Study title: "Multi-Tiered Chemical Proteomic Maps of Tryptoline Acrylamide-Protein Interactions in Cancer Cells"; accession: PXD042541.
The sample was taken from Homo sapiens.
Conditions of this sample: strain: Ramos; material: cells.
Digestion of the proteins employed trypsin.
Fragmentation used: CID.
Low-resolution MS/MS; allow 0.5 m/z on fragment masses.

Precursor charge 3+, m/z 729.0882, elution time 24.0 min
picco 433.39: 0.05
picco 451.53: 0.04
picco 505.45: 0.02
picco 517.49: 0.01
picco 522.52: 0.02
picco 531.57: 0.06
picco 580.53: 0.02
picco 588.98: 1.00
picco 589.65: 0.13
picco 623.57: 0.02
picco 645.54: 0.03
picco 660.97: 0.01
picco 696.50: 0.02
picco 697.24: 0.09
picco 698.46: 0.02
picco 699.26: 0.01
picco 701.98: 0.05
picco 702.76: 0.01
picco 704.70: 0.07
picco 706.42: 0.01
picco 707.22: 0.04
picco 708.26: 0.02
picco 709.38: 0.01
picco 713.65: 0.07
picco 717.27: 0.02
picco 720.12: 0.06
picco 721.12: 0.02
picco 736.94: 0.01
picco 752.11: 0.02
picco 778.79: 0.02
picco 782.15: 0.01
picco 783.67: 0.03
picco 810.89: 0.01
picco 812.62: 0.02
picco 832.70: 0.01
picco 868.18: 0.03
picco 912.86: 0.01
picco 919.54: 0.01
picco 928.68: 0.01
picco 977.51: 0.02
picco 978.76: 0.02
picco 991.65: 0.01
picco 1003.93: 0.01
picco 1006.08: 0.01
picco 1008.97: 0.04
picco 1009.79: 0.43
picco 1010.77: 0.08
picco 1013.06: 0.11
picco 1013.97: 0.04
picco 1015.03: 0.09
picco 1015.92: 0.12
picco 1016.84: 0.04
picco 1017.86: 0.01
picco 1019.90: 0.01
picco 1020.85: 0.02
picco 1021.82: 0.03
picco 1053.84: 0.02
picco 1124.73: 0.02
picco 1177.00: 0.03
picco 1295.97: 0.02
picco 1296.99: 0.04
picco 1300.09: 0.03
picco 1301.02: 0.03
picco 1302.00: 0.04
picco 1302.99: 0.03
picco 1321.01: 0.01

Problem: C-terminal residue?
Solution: K, that is, lysine.

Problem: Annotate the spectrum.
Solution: y1 +K(tmtpro) 451.53, y2 +A 522.52, y3 +T 623.57, y4 +C(cam) 783.67, y6 +PE 1009.79, b5++ 531.57, b6 +D 1177.00, b6++ 588.98, b11++ 868.18, y6 isotope 1010.77

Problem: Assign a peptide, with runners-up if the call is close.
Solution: (tmtpro)-GK(tmtpro)APVDPEC(cam)TAK(tmtpro) (prob. 99%)

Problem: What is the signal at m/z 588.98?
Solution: You are looking at b6++ at m/z 588.98, which corresponds to the first 6 residues (GKAPVD), charge 2+.

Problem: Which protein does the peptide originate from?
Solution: Poly [ADP-ribose] polymerase 2 (PARP2, Q9UGN5), residues 90 to 101.

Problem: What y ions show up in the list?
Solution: y1, y2, y3, y4 and y6.

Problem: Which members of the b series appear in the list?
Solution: b5, b6 and b11.